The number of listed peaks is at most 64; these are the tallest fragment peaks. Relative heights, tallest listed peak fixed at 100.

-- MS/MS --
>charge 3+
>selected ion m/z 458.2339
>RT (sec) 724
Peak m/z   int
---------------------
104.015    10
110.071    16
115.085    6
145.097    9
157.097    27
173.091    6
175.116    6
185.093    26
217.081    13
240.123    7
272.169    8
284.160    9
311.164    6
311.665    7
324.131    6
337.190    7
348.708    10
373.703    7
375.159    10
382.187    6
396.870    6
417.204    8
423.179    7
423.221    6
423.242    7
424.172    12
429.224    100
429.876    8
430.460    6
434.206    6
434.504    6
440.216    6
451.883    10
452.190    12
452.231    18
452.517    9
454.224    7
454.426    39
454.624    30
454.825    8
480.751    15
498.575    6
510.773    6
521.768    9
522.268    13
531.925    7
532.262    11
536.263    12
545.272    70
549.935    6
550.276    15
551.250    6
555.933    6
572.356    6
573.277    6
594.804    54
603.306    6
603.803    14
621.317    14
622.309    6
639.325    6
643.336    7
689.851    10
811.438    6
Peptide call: SPVEDVC[+71.0371]TAKPR
P(correct): 90%
PTMs: propionamide on C7
Chemical formula: C57H97N17O20S
Theoretical neutral mass: 1371.6816 Da
Precursor error: -1.3 ppm
Residues the ladder does not order: T8-K10
Peak assignments:
mz,ion
175.116,y1 +R
272.169,y2 +P
572.356,y5 +TAK
373.703,y6++ +C[+71.0371]
423.242,y7++ +V
480.751,y8++ +D
545.272,y9++ +E
594.804,y10++ +V
396.870,y10+++
643.336,y11++ +P
429.224,y11+++
185.093,b2 +SP
284.160,b3 +V
536.263,y9-H2O++
157.097,a2
452.231,precursor-H2O+++

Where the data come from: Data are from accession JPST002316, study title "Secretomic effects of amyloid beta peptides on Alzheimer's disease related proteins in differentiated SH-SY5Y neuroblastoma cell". The biological source of the sample is Homo sapiens. Sample details: strain: SH-SY5Y; material: culture medium (secretome); differentiation: retinoic acid and BDNF; dose: 100 µg/mL; medium: DMEM with 10% FBS; method: nanoLC ZenoTOF 7600 DDA. Enzymatic digestion was performed using trypsin. Fragmentation mode: HCD.